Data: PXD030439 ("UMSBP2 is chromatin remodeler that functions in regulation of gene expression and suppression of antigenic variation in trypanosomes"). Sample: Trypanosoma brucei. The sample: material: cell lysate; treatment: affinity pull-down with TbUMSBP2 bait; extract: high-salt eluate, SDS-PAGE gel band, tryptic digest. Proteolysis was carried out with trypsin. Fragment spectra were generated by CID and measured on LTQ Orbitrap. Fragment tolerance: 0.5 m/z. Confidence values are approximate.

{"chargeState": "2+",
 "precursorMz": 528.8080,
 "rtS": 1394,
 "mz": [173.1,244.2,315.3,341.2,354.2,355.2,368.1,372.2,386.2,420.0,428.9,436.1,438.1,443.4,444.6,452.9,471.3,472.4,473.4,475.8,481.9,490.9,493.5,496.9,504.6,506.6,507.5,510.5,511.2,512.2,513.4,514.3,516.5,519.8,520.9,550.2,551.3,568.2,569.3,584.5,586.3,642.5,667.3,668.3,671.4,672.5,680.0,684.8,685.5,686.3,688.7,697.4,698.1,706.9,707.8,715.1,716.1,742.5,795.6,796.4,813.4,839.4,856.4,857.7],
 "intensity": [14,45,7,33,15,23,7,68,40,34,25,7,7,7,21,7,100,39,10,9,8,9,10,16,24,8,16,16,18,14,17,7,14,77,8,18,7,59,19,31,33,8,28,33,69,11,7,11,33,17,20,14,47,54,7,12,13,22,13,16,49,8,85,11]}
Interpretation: SLNASIVQPK (confidence 0.99)
Chemical formula: C46H81N13O15 | Calculated monoisotopic mass: 1055.5975 Da | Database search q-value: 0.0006 | Organism: Trypanosoma brucei | Neutral mass: 1055.601 Da
Assignments:
a2 173.1
y2 244.2
b3 315.3
y3-18 354.2
y3-17 355.2
b4-18 368.1
y3 372.2
b4 386.2
y8^2 428.9
y4 471.3
y4+i 472.4
precursor-18^2 519.8
y5 584.5
b6 586.3
b7-18 667.3
y6 671.4
y6+i 672.5
b7 685.5
b7+i 686.3
y7 742.5
b8-17 796.4
b8 813.4
y8-17 839.4
y8 856.4